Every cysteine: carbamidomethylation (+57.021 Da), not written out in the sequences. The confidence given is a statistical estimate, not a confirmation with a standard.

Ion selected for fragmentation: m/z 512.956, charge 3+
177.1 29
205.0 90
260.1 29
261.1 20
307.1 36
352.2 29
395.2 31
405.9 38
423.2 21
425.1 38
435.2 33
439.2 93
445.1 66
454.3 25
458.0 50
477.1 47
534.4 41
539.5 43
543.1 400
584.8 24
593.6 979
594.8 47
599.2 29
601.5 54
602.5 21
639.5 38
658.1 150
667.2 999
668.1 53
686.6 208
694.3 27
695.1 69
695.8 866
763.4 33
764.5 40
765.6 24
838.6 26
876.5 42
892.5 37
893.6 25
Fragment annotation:
177.1 a2
205.0 b2
352.2 b3
435.2 b4-H2O
439.2 y12-H2O+++
543.1 y10++
593.6 y11++
658.1 y12-H2O++
667.2 y12++
686.6 b13-H2O++ or y13-H2O++
695.8 y13++ or b13++
Likeliest peptide: FGFTVAQARKGLLE (probable)
Share of listed intensity explained: 78%
Protein: Ubiquitin carboxyl-terminal hydrolase 14 (ubp14, Q11119)
Location: 651-664
Species: Schizosaccharomyces pombe
Observed mass: 1535.846 Da
Residues the ladder does not order: F1-G2, V5-E14

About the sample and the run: This one is from Schizosaccharomyces pombe OY26. Recorded for this sample: strain: oy26; material: whole cell lysate; extract: in-gel digest with GluC. Protease for the digest: Glu-C. Fragment spectra were generated by CID and measured on LTQ Orbitrap Elite. Fragments were measured at unit resolution, so match them within 0.5 m/z.